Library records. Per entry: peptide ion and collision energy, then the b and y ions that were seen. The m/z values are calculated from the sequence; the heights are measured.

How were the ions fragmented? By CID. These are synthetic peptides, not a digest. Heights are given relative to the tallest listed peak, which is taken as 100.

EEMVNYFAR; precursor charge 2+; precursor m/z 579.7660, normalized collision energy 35
{175.119, 6}(y1) {246.156, 19}(y2)
{259.092, 6}(b2) {385.203, 3}(y6²⁺)
{390.133, 6}(b3) {393.224, 62}(y3)
{450.723, 16}(y7²⁺) {489.201, 7}(b4)
{515.245, 5}(y8²⁺) {556.288, 44}(y4)
{603.244, 2}(b5) {670.331, 100}(y5)
{766.308, 4}(b6) {769.399, 19}(y6)
{900.440, 16}(y7) {913.376, 2}(b7)
{984.413, 3}(b8) {1029.482, 4}(y8)

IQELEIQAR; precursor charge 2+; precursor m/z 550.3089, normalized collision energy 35
{175.119, 1}(y1) {242.150, 26}(b2)
{246.156, 5}(y2) {371.193, 17}(b3)
{374.215, 13}(y3) {484.277, 17}(b4)
{487.299, 19}(y4) {493.767, 12}(y8²⁺)
{613.319, 8}(b5) {616.341, 25}(y5)
{726.403, 6}(b6) {729.425, 30}(y6)
{854.462, 4}(b7) {858.468, 100}(y7)
{925.499, 3}(b8) {986.527, 1}(y8)

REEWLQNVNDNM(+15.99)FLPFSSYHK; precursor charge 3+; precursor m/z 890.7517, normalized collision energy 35
{415.194, 4}(b3) {421.711, 1}(b6²⁺)
{433.214, 6}(y7²⁺) {447.235, 2}(y3)
{478.733, 2}(b7²⁺) {489.756, 2}(y8²⁺)
{528.267, 5}(b8²⁺) {534.267, 3}(y4)
{563.290, 2}(y9²⁺) {585.289, 1}(b9²⁺)
{601.273, 7}(b4) {621.299, 7}(y5)
{636.808, 1}(y10²⁺) {642.802, 3}(b10²⁺)
{693.829, 9}(y11²⁺) {699.823, 5}(b11²⁺)
{714.357, 14}(b5) {751.343, 6}(y12²⁺)
{768.367, 7}(y6) {773.341, 26}(b12²⁺)
{808.364, 9}(y13²⁺) {842.416, 19}(b6)
{846.875, 10}(b13²⁺) {857.898, 10}(y14²⁺)
{865.420, 100}(y7) {903.417, 4}(b14²⁺)
{914.920, 6}(y15²⁺) {951.944, 2}(b15²⁺)
{956.458, 10}(b7) {978.504, 17}(y8)
{1025.478, 3}(b16²⁺) {1035.491, 2}(y17²⁺)
{1055.527, 14}(b8) {1068.994, 2}(b17²⁺)
{1112.510, 2}(b18²⁺) {1125.573, 14}(y9)
{1128.531, 5}(y18²⁺) {1169.570, 6}(b9)
{1262.571, 11}(b20²⁺) {1272.608, 4}(y10)
{1284.597, 9}(b10) {1386.651, 2}(y11)
{1398.640, 4}(b11) {1501.678, 2}(y12)
{1615.721, 3}(y13)

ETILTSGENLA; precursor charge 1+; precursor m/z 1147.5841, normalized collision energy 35
{558.313, 1}(b5) {590.278, 6}(y6)
{645.345, 2}(b6) {691.326, 10}(y7)
{702.367, 2}(b7) {804.410, 10}(y8)
{831.409, 7}(b8) {917.494, 5}(y9)
{945.452, 13}(b9) {1058.536, 100}(b10)